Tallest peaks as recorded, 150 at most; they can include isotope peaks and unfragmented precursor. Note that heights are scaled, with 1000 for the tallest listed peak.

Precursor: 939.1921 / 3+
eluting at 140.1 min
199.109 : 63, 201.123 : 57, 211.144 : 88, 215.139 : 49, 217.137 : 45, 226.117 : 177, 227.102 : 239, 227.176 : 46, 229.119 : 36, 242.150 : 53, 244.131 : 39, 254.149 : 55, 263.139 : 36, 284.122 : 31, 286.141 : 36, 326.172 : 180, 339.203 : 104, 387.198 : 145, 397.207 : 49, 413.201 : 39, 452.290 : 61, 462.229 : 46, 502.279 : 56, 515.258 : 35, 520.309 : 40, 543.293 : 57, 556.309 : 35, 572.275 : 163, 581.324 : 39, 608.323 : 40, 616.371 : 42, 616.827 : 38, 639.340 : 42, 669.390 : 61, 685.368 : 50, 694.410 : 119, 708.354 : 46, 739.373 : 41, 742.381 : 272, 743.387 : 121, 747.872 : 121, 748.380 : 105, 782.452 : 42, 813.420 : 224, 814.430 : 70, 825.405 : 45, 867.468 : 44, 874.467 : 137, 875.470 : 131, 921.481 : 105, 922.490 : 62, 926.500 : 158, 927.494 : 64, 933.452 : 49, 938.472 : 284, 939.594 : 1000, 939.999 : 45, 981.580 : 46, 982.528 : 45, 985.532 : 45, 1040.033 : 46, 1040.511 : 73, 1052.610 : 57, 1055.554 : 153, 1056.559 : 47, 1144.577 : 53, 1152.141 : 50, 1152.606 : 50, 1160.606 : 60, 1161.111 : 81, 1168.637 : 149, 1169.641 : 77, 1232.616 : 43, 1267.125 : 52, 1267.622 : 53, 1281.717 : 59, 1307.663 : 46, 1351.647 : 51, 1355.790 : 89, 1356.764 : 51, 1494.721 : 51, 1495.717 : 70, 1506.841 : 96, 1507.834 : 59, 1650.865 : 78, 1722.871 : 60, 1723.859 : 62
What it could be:
  AKQEVILAAGAIGSPQLLELAGIGQPDR (prob. 99%)
PTMs: none | Monoisotopic mass: 2814.5603 Da | Error: -2.1 ppm | Share of listed intensity explained: 33% | Bonds covered: 16 of 27 | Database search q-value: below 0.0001 | Species: Cupriavidus metallidurans | Neutral mass: 2814.554 Da
Ions assigned:
* 742.381 = y7
* 813.420 = y8
* 572.275 = y5
* 926.500 = y9
* 1055.554 = y10
* 1168.637 = y11
* 387.198 = y3
* 743.387 = y7 M+1
* 694.410 = PQLLEL internal
* 339.203 = PQL internal
* 1506.841 = y14
* 1650.865 = y16
* 1169.641 = y11 M+1
* 814.430 = y8 M+1
* 452.290 = PQLL internal
* 669.390 = b6
* 1281.717 = y12
* 1507.834 = y14 M+1
* 1052.610 = b11
* 242.150 = GAI internal
* 685.368 = y6
* 1056.559 = y10 M+1
* 981.580 = b10
* 515.258 = y4
* 556.309 = b5

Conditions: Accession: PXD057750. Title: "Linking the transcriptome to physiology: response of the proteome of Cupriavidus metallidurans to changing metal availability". The sample comes from Cupriavidus metallidurans CH34. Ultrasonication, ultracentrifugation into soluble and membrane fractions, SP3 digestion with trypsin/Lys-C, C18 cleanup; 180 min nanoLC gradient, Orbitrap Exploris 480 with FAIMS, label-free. Conditions of this sample: medium: Tris-buffered mineral salt medium with sodium gluconate. The proteins had been digested by trypsin. Measured on Orbitrap Exploris 480 (HCD).